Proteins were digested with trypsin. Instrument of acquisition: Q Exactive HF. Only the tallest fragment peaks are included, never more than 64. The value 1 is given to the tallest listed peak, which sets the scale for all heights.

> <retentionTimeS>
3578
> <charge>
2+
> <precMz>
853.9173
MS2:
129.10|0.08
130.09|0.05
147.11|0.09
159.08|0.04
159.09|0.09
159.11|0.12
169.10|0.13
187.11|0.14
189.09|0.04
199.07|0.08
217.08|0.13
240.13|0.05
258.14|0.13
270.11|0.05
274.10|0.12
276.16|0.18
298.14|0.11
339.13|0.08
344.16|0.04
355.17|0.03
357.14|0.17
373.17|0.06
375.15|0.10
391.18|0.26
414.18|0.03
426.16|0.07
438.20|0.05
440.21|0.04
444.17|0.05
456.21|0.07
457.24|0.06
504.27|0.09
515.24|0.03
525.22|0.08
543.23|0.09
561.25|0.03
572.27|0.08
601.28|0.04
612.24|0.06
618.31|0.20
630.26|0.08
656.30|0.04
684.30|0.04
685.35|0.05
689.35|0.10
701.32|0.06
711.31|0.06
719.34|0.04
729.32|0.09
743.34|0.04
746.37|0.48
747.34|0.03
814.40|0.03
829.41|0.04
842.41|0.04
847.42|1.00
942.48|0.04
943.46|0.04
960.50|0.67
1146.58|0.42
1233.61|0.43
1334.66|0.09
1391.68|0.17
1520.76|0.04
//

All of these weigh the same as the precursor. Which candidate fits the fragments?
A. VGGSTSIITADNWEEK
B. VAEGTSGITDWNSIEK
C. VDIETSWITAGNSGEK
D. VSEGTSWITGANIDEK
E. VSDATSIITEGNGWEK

D fits best. Matching b and y ions: 2 for A, 2 for B, 2 for C, 16 for D and 8 for E.

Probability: 99%
Assignments:
y1 147.11
y2 276.16
y3 391.18
y4 504.27
y5 618.31
y6 689.35
y7 746.37
y8 847.42
y9 960.50
y10 1146.58
y11 1233.61
y12 1334.66
y13 1391.68
b2 187.11
b4 373.17
b7 747.34
y1-H2O 129.10
y1-NH3 130.09
y2-H2O 258.14
y5-NH3 601.28
y8-H2O 829.41
y9-H2O 942.48
b2-H2O 169.10
b3-H2O 298.14
b5-H2O 456.21
b7-H2O 729.32
b8-H2O 842.41
b9-H2O 943.46
a2 159.11
a7 719.34
int. GT 159.08
int. TS 189.09
int. SE-H2O 199.07
int. SE 217.08
int. SEG 274.10
int. TGAN 344.16
int. SEGT 375.15
imm. W 159.09